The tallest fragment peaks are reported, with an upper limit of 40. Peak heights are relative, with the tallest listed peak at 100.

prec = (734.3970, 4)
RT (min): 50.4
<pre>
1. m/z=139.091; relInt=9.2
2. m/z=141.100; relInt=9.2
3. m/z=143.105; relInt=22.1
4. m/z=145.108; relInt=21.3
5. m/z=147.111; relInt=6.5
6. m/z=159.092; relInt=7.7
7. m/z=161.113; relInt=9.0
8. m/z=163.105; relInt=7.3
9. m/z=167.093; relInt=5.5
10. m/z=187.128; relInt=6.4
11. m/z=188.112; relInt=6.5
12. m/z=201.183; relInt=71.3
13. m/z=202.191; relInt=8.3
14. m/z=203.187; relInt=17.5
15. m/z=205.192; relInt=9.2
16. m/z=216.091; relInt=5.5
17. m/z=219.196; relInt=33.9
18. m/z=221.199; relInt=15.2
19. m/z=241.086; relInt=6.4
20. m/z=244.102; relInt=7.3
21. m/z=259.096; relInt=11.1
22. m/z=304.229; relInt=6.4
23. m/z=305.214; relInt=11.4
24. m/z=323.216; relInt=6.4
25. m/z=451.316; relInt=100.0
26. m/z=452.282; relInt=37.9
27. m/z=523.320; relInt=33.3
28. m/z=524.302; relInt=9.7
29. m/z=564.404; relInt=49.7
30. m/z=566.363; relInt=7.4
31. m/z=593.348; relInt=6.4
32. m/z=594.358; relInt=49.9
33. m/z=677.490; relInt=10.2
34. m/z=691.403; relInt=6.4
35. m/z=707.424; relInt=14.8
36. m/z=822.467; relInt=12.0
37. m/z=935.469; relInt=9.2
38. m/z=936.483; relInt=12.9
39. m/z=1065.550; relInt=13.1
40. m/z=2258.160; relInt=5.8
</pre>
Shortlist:
#1 [+304.2054]-FAALDNEEEDK[+304.2054]EEEIIK[+304.2054], probability 99%
Mods: an iTRAQ 8-plex tag on the N-terminus, an iTRAQ 8-plex tag on K11 and an iTRAQ 8-plex tag on K17
Elemental formula: C108[13C]21H208N29[15N]3O44
Theoretical neutral mass: 2933.5638 Da
Share of listed intensity explained: 48%
Cleavages seen: 8 of 16
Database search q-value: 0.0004
Protein: ATP-binding cassette sub-family F member 1 (ABCF1, Q8NE71)
Organism: Homo sapiens
Observed mass: 2933.559 Da
Order taken from the database: L4-D5, N6-E7, E8-E14
Ion assignments:
305.21  cleaved tag
451.32  y1
452.28  b1
523.32  b2
524.30  y6-17^2+
564.40  y2
566.36  a3
594.36  b3
677.49  y3
822.47  b5
1065.55  b7

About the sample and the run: The sample under study is from Homo sapiens. Sample conditions: strain: Calu-3; material: cells. Digestion protease: trypsin. Which instrument? TripleTOF 5600.